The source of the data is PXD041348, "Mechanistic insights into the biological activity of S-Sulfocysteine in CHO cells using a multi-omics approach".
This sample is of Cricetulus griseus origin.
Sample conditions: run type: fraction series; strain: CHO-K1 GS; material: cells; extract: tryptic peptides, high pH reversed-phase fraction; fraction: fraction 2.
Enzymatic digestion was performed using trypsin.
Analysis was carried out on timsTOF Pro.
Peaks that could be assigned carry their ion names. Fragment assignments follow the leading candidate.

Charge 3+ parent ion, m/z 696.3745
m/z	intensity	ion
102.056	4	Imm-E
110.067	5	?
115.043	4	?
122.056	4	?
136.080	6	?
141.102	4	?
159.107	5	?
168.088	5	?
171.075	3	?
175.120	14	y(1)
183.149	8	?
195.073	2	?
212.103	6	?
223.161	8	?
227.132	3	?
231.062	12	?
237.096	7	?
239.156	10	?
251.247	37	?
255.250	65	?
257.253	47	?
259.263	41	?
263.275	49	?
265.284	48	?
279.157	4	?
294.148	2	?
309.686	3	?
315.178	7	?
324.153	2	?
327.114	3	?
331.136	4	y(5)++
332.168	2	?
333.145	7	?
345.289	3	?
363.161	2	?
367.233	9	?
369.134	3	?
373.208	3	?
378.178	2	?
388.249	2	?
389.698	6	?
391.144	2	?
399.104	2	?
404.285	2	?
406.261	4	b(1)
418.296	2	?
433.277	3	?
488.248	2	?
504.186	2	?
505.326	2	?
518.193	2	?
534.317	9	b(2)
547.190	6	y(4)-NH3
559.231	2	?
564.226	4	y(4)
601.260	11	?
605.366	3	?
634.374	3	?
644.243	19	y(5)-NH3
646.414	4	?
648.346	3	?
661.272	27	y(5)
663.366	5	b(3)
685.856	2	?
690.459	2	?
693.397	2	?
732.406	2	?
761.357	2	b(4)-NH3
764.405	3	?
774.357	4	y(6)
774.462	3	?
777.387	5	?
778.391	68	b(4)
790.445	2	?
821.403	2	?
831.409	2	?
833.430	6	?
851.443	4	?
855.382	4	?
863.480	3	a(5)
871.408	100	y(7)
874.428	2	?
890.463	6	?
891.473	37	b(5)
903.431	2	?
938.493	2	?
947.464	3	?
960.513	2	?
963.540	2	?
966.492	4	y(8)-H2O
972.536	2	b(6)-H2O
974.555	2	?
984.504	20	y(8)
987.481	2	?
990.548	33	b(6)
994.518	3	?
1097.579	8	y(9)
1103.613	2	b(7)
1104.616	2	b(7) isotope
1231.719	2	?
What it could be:
* (tmtpro)-TQEDLVIIPIPNC(cam)DR 99%
Monoisotopic mass: 2086.1053 Da | Bonds covered: 12 of 14 | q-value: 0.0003 | Source protein: Insulin-like growth factor-binding protein 4 (Igfbp4, G3I5N6) | Location: 188-202 | Order not fixed by the main ion series: N12-D14